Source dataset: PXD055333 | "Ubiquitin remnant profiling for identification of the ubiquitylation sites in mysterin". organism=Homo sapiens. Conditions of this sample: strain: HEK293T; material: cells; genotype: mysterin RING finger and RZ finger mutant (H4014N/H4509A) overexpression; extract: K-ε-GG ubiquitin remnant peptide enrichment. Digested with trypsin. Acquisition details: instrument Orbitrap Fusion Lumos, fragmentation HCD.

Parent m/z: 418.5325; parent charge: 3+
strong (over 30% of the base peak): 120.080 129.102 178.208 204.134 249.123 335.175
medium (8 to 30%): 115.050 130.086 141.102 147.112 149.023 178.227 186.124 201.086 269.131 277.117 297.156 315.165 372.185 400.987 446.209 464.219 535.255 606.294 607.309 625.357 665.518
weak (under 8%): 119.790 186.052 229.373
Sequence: FEK[GG]EAAEMGK (99%)
Elemental formula: C53H84N14O19S | Calculated monoisotopic mass: 1252.5758 Da | Mass error: -0.1 ppm | Intensity explained: 69% | Precursor neutral mass: 1252.576 Da
Peaks accounted for:
- 120.080: immonium F
- 129.102: y1-H2O
- 130.086: y1-NH3
- 147.112: y1
- 186.124: y2-H2O
- 201.086: internal EA
- 204.134: y2
- 249.123: a2
- 277.117: b2
- 335.175: y3
- 372.185: internal EK[GG]
- 446.209: y4-H2O
- 464.219: y4
- 535.255: y5
- 606.294: y6